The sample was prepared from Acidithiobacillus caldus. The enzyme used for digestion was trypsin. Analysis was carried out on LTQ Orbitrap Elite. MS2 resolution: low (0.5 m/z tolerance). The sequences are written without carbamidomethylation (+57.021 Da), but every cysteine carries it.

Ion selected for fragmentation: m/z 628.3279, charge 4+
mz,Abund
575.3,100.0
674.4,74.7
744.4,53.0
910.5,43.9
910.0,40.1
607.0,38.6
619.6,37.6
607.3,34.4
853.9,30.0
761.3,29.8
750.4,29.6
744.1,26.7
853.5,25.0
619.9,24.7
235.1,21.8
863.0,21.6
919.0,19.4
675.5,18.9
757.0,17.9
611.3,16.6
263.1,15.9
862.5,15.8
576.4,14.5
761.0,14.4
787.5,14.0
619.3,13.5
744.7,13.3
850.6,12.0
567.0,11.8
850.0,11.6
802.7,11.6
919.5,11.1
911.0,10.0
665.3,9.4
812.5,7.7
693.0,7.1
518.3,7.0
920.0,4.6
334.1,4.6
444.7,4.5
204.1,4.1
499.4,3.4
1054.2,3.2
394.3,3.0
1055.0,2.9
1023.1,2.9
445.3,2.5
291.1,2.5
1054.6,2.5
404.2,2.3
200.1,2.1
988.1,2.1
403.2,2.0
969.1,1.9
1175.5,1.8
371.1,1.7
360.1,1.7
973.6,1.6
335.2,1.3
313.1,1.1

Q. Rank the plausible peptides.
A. DFATDLLDRAGVQGYTIVGNLSGK - confident

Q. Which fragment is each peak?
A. 204.1 is y2, 235.1 is a2, 263.1 is b2, 291.1 is y3, 334.1 is b3, 394.3 is y8^2, 404.2 is y4, 444.7 is y9^2, 518.3 is y5, 575.3 is y6, 576.4 is y6+i, 619.3 is y12^2, 674.4 is y7, 675.5 is y7+i, 750.4 is y22^3, 787.5 is y8, 853.5 is b16-18^2, 862.5 is b16^2, 910.0 is b17-18^2, 919.0 is b17^2, 988.1 is b19-18^2, 1054.2 is b20^2, 1175.5 is b11

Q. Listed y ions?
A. y2, y3, y4, y5, y6, y7, y8, y9, y12 and y22.

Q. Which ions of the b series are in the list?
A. b2, b3, b11, b16, b17 and b20.